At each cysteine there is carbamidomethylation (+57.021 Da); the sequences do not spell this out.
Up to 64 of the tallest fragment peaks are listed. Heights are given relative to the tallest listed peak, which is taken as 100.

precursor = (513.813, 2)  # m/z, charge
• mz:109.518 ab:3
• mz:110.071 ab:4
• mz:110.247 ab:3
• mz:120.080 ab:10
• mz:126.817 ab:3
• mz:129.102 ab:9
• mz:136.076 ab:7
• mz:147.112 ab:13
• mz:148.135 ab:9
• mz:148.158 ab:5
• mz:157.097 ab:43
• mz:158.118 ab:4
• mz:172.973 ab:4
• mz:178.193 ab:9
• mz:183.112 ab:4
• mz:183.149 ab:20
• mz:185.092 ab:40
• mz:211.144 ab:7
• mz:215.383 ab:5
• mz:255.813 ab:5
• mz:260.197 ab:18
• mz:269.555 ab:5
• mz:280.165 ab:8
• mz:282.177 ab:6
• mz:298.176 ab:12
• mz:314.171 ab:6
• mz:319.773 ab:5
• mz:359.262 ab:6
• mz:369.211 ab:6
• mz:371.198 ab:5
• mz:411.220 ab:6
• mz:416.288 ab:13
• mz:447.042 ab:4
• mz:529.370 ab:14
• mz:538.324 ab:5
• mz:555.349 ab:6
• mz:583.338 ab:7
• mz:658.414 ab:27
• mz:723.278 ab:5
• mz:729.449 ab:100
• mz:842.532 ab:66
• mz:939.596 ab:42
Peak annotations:
ion	m/z
y1 +K	147.112
y2 +L	260.197
y3 +V	359.262
y4 +G	416.288
y5 +L	529.370
y6 +E	658.414
y7 +A	729.449
y8 +L	842.532
y9 +P	939.596
b2 +SP	185.092
b3 +L	298.176
b4 +A	369.211
y1-H2O	129.102
b3-H2O	280.165
a2	157.097
int(PL-CO)	183.149
int(PL)	211.144
int(LAE)	314.171
Sequence: SPLAELGVLK [0.99]
Formula: C47H83N11O14
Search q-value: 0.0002
Order not fixed by the main ion series: none

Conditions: Proteins were digested with trypsin. Instrument = Orbitrap Fusion Lumos.